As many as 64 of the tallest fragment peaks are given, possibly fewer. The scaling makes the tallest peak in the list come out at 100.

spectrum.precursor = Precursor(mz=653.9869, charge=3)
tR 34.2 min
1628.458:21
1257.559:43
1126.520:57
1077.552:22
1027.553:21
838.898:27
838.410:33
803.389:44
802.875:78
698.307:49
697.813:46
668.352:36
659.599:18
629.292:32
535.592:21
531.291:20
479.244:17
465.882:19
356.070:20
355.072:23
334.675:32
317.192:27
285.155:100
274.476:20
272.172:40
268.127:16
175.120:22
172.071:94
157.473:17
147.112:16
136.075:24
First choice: NGLAPLHMASQGDHVDAAR (confident)
Modifications: none
Calculated mass: 1958.9381 Da
Precursor error: +0.4 ppm
Intensity explained: 62%
Cleavages seen: 10 of 18
Observed mass: 1958.939 Da
Order not shown by the fragments: N1-G2, P5-L6, A9-D13, V15-D16
Labelled peaks: 172.071 is b2; 175.120 is y1; 268.127 is b3-NH3; 285.155 is b3; 317.192 is y3; 334.675 is y6²⁺; 479.244 is internal-PLHM; 531.291 is y5; 629.292 is y12²⁺; 668.352 is y6; 697.813 is y13²⁺; 802.875 is y15²⁺; 838.410 is y16²⁺; 1126.520 is y11; 1257.559 is y12

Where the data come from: The enzyme used for digestion was trypsin. Instrument of acquisition: Q Exactive HF.